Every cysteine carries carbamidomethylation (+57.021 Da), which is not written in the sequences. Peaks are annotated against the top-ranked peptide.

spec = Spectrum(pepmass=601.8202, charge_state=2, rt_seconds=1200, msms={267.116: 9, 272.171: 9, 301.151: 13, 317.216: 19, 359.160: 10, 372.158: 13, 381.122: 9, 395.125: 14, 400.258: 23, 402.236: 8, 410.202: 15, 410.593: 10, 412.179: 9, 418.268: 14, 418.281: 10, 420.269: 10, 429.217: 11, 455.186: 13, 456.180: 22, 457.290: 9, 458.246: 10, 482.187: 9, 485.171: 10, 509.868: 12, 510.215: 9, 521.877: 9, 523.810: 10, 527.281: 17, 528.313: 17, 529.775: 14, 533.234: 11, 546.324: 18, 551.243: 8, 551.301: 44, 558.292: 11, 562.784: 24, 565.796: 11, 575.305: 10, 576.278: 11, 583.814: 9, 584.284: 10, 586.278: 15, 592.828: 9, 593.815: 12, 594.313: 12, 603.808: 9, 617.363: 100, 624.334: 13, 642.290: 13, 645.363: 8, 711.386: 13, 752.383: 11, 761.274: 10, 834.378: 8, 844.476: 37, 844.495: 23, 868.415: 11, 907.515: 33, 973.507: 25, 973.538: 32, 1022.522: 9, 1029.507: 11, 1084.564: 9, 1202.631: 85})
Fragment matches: y3 +IGK at 317.216 | y4 +T at 418.268 | y5 +Q at 546.324 | y6 +A at 617.363 | y8 +NI at 844.495 | y9 +E at 973.538 | y10^2 +Q at 551.301 | b3 +TQE at 359.160 | b5 +NI at 586.278 | y4-18 at 400.258 | y5-18 at 528.313 | y10-17 at 1084.564 | b4-18 at 455.186 | b4-17 at 456.180 | b8-18 at 868.415 | a5 at 558.292 | parent-18^2 at 592.828 | AQT internal at 301.151
Candidates: {"TQENIAQTIGK": "99%"}
Modified residues: none
Explained intensity: 39%
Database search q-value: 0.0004
Observed mass: 1201.626 Da

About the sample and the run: Biological source: Caulobacter vibrioides NA1000. The sample: strain: NA1000; medium: PYE. Digestion was done with trypsin. Instrument for these spectra: timsTOF Pro.